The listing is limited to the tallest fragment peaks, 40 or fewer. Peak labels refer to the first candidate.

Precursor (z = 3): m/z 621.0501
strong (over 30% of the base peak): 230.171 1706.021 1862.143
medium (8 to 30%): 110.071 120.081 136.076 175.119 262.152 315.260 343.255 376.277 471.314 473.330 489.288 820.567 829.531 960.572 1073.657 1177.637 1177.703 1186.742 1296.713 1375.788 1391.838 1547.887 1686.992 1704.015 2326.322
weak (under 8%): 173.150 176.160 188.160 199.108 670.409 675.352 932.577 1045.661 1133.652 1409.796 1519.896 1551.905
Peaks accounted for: 376.28 y1 +K[TMT6plex], 820.57 y3 +SK[TMT6plex], 343.26 b1 +[TMT6plex]-L, 471.31 b2 +Q, 670.41 b4 +AQ, 932.58 y4-NH3, 315.26 a1, 230.17 whole tag
Best match: [TMT6plex]-LQAQLEESK[TMT6plex]K[TMT6plex]
Reliability: 0.90
Modified residues: a TMT 6/10/11-plex tag on the N-terminus, a TMT 6/10/11-plex tag on K9 and a TMT 6/10/11-plex tag on K10
Formula: C74[13C]12H148N17[15N]3O24
Precursor error: -0.2 ppm
From protein: Progesterone-induced-blocking factor 1 (PIBF1, Q8WXW3)
Protein's organism: Homo sapiens
Measured neutral mass: 1860.128 Da
Residues the ladder does not order: A3-Q4, L5-E7, S8-K9

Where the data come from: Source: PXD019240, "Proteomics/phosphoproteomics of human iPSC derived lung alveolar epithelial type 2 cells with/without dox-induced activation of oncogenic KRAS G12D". The specimen is from Homo sapiens. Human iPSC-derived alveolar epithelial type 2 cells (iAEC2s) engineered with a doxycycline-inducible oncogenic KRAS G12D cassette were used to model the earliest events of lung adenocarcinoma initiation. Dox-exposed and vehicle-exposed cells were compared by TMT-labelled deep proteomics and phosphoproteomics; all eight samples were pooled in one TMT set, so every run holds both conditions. The digestion used trypsin. For these measurements the instrument was Q Exactive HF-X. Charge deconvolution was applied to those fragments whose charge was readable.